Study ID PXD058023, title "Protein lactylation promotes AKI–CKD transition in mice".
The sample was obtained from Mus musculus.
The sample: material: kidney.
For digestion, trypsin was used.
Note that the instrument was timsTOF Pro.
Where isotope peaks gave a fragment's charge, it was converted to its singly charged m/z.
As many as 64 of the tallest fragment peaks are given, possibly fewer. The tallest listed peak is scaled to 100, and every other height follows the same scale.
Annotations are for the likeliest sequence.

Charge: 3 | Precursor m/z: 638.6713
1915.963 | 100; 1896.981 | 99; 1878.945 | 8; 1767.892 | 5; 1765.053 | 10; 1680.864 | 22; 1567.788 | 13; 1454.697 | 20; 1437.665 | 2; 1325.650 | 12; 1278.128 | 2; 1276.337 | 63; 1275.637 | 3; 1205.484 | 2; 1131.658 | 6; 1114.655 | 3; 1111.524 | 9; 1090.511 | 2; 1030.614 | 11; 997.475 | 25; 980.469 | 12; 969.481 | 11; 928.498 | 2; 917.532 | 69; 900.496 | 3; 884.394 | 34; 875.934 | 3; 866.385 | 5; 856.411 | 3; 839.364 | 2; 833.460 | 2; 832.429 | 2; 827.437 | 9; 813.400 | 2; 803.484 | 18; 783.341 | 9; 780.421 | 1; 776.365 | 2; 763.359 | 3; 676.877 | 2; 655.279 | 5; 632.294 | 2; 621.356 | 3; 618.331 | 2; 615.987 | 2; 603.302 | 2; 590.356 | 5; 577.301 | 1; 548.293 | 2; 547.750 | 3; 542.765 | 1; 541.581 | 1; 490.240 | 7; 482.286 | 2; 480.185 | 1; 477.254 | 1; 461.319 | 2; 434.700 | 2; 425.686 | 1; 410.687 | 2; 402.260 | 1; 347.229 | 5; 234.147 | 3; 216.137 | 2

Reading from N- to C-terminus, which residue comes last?
K, lysine.

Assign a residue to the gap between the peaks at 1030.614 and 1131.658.
The difference is 101.044, which corresponds to threonine (T), residue mass 101.048.

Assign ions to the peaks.
234.147 = y2+ +SK | 347.229 = y3+ +I | 803.484 = y6+ +K[hydroxyisobutyryl]EL | 917.532 = y7+ +N | 1030.614 = y8+ +L | 1131.658 = y9+ +T | 655.279 = b5+ | 783.341 = b6+ +Q | 884.394 = b7+ +T | 997.475 = b8+ +L | 1111.524 = b9+ +N | 1325.650 = b10+ +K[hydroxyisobutyryl] | 1454.697 = b11+ +E | 1567.788 = b12+ +L | 1680.864 = b13+ +I | 1767.892 = b14+ +S | 216.137 = y2-H2O+ | 900.496 = y7-NH3+ | 621.356 = y10-H2O++ | 866.385 = b7-H2O+ | 490.240 = b8-H2O++ | 547.750 = b9-NH3++ | 1437.665 = b11-NH3+ | 832.429 = b13-NH3++ | 875.934 = b14-NH3++ | 969.481 = a8+

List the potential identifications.
#1 M[Oxidation]QHLEQTLNK[hydroxyisobutyryl]ELISK	90%

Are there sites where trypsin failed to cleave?
There are none.